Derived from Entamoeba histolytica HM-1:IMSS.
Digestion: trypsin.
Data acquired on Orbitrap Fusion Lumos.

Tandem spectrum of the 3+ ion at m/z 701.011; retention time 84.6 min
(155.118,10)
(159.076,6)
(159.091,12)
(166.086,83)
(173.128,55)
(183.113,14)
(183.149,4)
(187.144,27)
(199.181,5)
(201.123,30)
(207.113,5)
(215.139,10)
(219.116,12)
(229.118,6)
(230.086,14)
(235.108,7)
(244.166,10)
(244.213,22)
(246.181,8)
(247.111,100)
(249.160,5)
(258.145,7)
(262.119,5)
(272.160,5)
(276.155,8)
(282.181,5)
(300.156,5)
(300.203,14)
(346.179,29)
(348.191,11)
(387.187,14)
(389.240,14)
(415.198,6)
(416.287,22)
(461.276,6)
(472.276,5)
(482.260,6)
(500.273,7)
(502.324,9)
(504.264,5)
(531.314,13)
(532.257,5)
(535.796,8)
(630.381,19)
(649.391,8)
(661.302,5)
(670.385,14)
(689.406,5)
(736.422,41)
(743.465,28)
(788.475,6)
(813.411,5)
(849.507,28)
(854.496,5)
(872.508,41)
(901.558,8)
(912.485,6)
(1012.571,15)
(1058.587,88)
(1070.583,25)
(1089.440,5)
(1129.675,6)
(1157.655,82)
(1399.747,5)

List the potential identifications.
TVEGLAEDNC(cam)YISFLLEK 0.99

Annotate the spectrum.
y2 +EK (276.16); y3 +L (389.24); y4 +L (502.32); y5 +F (649.39); y6 +S (736.42); y7 +I (849.51); y8 +Y (1012.57); b2 +TV (201.12); b4 +EG (387.19); b5 +L (500.27); y2-H2O (258.15); b2-H2O (183.11); b5-H2O (482.26); a2 (173.13); a5 (472.28); int(EGL) (300.16); int(ISF) (348.19); int(ISFL) (461.28)

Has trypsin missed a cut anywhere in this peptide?
No missed cleavages.

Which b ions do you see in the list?
b2, b4 and b5.

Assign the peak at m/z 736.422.
Ion y6 is the peak at m/z 736.422: the last 6 residues (SFLLEK), charge 1+.

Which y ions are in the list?
y2, y3, y4, y5, y6, y7 and y8.